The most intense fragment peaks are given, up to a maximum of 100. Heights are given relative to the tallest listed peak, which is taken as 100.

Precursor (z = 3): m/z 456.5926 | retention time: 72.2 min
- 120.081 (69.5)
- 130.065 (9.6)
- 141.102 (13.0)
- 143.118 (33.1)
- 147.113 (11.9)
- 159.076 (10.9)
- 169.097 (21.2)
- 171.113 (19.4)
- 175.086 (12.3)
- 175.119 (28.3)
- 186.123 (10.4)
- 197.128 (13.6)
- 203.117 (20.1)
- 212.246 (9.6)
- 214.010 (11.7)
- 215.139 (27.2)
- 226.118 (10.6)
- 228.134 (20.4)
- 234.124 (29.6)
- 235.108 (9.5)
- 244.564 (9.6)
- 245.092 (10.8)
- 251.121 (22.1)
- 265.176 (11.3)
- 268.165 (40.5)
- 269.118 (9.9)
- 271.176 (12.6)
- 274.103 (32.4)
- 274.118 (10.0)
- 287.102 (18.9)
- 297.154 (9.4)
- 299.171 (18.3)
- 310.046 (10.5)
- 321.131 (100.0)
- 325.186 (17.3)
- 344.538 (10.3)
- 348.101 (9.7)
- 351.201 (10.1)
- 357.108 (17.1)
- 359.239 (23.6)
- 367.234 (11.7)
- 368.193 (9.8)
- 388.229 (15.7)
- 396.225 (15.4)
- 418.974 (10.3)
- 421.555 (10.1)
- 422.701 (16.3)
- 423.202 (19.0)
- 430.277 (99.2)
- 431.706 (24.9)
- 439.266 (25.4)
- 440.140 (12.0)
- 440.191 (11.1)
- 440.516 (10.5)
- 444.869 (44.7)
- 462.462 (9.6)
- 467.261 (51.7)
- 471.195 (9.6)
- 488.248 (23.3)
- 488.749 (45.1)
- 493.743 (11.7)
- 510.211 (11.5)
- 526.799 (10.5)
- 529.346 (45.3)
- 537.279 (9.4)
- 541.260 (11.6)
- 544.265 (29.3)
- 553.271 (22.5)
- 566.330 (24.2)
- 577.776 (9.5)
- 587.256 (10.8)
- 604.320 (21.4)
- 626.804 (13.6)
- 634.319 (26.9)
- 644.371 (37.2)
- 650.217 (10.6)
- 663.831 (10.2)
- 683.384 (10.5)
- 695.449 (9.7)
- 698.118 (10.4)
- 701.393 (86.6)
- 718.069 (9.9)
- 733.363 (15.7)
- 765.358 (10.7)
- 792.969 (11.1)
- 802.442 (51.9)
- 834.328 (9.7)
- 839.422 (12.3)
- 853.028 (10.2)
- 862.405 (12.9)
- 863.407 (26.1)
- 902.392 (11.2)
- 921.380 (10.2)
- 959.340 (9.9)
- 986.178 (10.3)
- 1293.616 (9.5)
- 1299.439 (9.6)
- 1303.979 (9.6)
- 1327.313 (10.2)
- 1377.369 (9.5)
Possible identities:
1. VAGAPAVTGDVAALR - 0.99
PTMs: none
Molecular formula: C59H102N18O19
Intensity explained: 38%
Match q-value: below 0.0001
Protein match: phosphoribosylformylglycinamidine synthase (CHLRE_08g364800v5, A8J3Y6)
Precursor neutral mass: 1366.756 Da
Order not shown by the fragments: V1-A2, A13-L14
What each peak is: y1 (175.119), y3 (359.239), y4 (430.277), y5 (529.346), y5++ (265.176), y6 (644.371), y7 (701.393), y7++ (351.201), y8 (802.442), b2 (171.113), b3 (228.134), b4 (299.171), b5 (396.225), b6 (467.261), b7 (566.330), b10 (839.422), y2-NH3 (271.176), y7-H2O (683.384), a2 (143.118), a6 (439.266), int. GAP (226.118), int. PAV (268.165), int. TGD (274.103), int. AGAP (297.154), int. PAVTGD (541.260)

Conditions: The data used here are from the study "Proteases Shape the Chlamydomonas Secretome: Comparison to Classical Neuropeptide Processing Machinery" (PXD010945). This one is from Chlamydomonas reinhardtii. Conditions of this sample: material: soluble secretome of mating gametes; extract: SDS-PAGE gel slice, tryptic digest. For digestion, trypsin was used. The experiment used Orbitrap Fusion as its mass spectrometer.